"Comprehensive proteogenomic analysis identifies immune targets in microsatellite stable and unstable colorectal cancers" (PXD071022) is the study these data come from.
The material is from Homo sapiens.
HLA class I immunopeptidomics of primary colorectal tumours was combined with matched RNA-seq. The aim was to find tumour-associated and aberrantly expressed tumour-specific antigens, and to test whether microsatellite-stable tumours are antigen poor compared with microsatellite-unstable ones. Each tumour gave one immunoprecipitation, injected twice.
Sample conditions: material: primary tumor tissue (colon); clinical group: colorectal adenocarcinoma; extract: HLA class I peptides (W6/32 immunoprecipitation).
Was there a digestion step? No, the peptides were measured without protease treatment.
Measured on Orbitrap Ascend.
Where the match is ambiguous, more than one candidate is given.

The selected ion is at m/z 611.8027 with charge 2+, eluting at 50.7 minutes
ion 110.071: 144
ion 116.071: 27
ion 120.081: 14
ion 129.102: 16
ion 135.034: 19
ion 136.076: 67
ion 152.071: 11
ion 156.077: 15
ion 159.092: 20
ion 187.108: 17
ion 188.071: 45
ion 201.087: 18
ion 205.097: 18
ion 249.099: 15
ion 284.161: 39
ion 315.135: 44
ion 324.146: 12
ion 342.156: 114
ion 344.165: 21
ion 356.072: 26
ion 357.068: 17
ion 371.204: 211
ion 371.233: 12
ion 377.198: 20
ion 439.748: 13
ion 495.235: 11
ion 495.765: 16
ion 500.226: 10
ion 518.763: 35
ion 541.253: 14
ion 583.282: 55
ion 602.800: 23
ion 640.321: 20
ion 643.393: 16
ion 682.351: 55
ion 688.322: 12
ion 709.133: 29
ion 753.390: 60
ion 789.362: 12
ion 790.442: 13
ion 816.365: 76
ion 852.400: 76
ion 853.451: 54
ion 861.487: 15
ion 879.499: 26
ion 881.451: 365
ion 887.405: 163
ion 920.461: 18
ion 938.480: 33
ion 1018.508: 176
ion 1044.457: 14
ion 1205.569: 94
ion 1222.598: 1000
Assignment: RVDPDVAQHW
Reliability: confident, 99%
Other possibilities: nothing close
Calculated mass: 1221.5891 Da; Mass error: +1.5 ppm; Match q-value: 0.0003; From protein: NF-kappa-B inhibitor-interacting Ras-like protein 2 (NKIRAS2, Q9NYR9); Position in protein: 129-138; Protein's organism: Homo sapiens; Measured neutral mass: 1221.591 Da
Peak annotations: 110.071 Imm-H; 159.092 Imm-W; 205.097 y1; 324.146 y2-H2O; 342.156 y2; 371.204 b3; 377.198 b7^2; 541.253 y4; 583.282 b5; 602.800 prec-H2O^2; 640.321 y5; 682.351 b6; 753.390 b7; 852.400 y7; 853.451 a8; 881.451 b8; 1018.508 b9; 1222.598 prec